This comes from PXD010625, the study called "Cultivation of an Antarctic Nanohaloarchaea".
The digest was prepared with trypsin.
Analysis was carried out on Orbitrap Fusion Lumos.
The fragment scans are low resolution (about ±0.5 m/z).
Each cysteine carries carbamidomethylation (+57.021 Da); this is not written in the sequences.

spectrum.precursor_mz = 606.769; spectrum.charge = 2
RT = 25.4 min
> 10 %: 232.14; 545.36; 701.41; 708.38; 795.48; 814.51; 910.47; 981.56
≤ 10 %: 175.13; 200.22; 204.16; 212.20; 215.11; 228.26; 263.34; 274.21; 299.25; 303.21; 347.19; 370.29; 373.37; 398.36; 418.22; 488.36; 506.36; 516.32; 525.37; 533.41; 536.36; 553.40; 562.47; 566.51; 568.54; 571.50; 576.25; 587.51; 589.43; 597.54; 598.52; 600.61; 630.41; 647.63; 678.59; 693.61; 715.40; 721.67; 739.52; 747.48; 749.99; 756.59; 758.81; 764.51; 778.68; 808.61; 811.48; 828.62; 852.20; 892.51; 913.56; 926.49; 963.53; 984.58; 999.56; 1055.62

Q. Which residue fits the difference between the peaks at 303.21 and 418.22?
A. The residue mass of aspartate (D) is 115.03, which matches the gap of 115.01.

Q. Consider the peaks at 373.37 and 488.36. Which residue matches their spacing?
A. The gap amounts to 114.99; the matching residue is aspartate (D) at residue mass 115.03.

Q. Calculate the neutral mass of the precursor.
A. In daltons, 1211.523, from (m/z − 1.00728) × 2.

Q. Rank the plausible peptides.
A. ACADSYGDVVR (secure)

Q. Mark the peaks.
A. 175.13 is y1, 204.16 is a2, 232.14 is b2, 274.21 is y2, 303.21 is b3, 373.37 is y3, 418.22 is b4, 488.36 is y4, 545.36 is y5, 708.38 is y6, 795.48 is y7, 892.51 is y8-H2O, 910.47 is y8, 963.53 is y9-H2O, 981.56 is y9